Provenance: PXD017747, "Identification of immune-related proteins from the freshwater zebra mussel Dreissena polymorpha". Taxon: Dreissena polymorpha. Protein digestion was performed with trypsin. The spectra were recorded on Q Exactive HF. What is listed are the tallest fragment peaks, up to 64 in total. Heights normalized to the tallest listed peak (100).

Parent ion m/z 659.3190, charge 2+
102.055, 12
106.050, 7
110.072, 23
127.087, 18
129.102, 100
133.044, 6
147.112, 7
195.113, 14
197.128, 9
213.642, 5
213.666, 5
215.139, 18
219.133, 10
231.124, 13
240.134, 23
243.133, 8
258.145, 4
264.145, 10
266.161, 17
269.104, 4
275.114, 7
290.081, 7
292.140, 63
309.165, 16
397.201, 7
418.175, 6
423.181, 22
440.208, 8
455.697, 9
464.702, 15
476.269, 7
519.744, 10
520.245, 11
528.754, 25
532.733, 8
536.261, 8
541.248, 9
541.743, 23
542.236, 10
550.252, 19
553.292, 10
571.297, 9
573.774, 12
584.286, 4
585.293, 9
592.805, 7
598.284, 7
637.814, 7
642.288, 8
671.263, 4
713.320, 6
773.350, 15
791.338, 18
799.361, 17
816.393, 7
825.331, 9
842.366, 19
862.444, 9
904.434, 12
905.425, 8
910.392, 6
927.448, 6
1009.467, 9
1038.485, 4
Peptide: K(carb)HMLC(cam)EKEIS [0.85]; alternatively (carb)-KHMLC(cam)EKEIS [0.05]
PTMs: carbamylation on K1 and carbamidomethylation on C5
Calculated mass: 1316.6217 Da
Share of listed intensity explained: 38%
Bonds covered: 8 of 9
Species: Dreissena polymorpha
Precursor neutral mass: 1316.623 Da
Residues whose order the peaks leave open: K7-E8
Matched peaks (top candidate):
m/z 102.055: imm. E
m/z 106.050: y1
m/z 110.072: imm. H
m/z 133.044: imm. C(cam)
m/z 219.133: y2
m/z 292.140: b2-NH3
m/z 309.165: b2
m/z 418.175: int. C(cam)EK
m/z 423.181: b3-NH3
m/z 440.208: b3
m/z 476.269: y4
m/z 536.261: b4-NH3
m/z 541.248: b8-H2O++
m/z 541.743: b8-NH3++
m/z 550.252: b8++
m/z 553.292: b4
m/z 573.774: y9++
m/z 598.284: b9-NH3++
m/z 713.320: b5
m/z 825.331: b6-NH3
m/z 842.366: b6
m/z 1009.467: y8